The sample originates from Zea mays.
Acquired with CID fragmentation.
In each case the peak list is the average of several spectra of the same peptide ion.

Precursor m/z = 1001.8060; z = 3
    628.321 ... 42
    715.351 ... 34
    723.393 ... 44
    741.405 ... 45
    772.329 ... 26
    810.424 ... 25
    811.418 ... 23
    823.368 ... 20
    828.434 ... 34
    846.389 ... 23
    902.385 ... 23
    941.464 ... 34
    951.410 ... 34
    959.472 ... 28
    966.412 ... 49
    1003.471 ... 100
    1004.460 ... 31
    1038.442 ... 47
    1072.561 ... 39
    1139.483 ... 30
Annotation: y(8) (951.410) | y(9) +S (1038.442) | y(10) +T (1139.483) | y(18)^2 (902.385) | y(19)^2 +Q (966.412) | b(6) (628.321) | b(7) +L (741.405) | b(8) +S (828.434) | b(9) +M (959.472) | b(10) +I (1072.561) | b(7)-H2O (723.393) | b(8)-H2O (810.424) | b(8)-NH3 (811.418) | b(9)-H2O (941.464)
Assignment: VIQADTLSMIQGGFTGGSTTSETSC(cam)EAVR
ID confidence: probable
Matched intensity: 68%
Bonds covered: 9 of 28
Residues the ladder does not order: V1-T6, G12-T19, E22-R29